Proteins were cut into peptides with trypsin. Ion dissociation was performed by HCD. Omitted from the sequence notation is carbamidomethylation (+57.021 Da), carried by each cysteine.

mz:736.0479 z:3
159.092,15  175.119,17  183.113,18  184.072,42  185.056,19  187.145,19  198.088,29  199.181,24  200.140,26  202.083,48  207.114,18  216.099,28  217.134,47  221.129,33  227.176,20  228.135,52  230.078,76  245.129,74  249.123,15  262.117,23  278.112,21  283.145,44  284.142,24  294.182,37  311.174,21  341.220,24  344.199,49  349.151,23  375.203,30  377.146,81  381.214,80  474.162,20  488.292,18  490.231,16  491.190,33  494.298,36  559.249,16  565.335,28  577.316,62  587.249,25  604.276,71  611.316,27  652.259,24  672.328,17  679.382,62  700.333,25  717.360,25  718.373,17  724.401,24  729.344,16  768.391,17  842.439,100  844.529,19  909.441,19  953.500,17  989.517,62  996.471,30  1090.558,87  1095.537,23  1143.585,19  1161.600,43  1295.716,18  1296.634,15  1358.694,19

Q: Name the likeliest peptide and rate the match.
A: NDFNILLNTATFYNALSFK - very strong, 99%

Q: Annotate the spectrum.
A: y7 (842.439), y9 (1090.558), b3 (377.146), y3 (381.214), b2 (230.078), b5 (604.276), y6 (679.382), y8 (989.517), int(NI) (228.135), a2 (202.083), y10 (1161.600), y2 (294.182), y4 (494.298), b4 (491.190), int(TF-CO) (221.129), int(FNI) (375.203), int(NT-H2O) (198.088), int(NT) (216.099), y5 (565.335), int(NI-CO) (200.140), b6-NH3 (700.333), b6 (717.360), b5-NH3 (587.249), int(IL-CO) (199.181), int(NIL) (341.220), int(FN) (262.117), a3 (349.151), int(YN) (278.112), int(IL) (227.176), b4-NH3 (474.162), y12-H2O (1358.694), y10-H2O (1143.585), int(FNIL) (488.292), int(DFNI) (490.231), int(TF) (249.123)

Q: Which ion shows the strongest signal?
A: Assignment for m/z 842.439: y7, i.e. the last 7 residues (YNALSFK), charge 1+.

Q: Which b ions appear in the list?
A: b2, b3, b4, b5 and b6.

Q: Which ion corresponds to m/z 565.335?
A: m/z 565.335 represents y5, namely the last 5 residues (ALSFK), charge 1+.